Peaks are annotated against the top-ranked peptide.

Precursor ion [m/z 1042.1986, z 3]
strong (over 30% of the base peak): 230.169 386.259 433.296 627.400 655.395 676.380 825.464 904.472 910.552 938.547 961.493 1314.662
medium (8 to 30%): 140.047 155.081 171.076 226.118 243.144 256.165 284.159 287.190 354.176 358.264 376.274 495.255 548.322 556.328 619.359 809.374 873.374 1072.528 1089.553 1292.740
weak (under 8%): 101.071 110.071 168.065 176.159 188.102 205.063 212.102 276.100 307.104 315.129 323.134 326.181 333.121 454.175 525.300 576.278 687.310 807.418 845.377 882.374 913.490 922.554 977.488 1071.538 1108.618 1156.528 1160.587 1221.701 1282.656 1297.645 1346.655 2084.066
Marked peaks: 101.071 imm Q, 155.081 int. PG, 171.076 int. P[Oxidation]G, 205.063 int. GM[Oxidation], 226.118 int. PGA, 230.169 tag ion, 276.100 int. M[Oxidation]Q, 284.159 int. P[Oxidation]GI, 287.190 b1, 315.129 int. QGE, 333.121 int. GM[Oxidation]Q, 354.176 int. PGAQ, 358.264 a2, 376.274 y1, 386.259 b2, 433.296 y2, 548.322 y3, 556.328 b4, 619.359 y4, 627.400 a5, 655.395 b5, 676.380 y5, 807.418 y6, 825.464 b7, 904.472 y7, 910.552 a8, 938.547 b8, 961.493 y8, 1071.538 y9-H2O, 1072.528 y9-NH3, 1089.553 y9, 1108.618 b10, 1160.587 y10, 1221.701 b11, 1292.740 b12, 1297.645 y12-NH3, 1314.662 y12
Call: [TMT6plex]-GVP[Oxidation]GVP[Oxidation]GIP[Oxidation]GLAGM[Oxidation]QGEPGAQGPMGADGK[TMT6plex] 70% or [TMT6plex]-GVP[Oxidation]GVP[Oxidation]GIP[Oxidation]GLAGMQGEP[Oxidation]GAQGPMGADGK[TMT6plex] 5%
Localization is not certain.

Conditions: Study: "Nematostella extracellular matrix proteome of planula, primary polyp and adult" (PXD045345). Sample species: Nematostella vectensis. Conditions of this sample: material: decellularized mesoglea (extracellular matrix). The protein sample was treated with trypsin for digestion. Mass spectrometer: Q Exactive.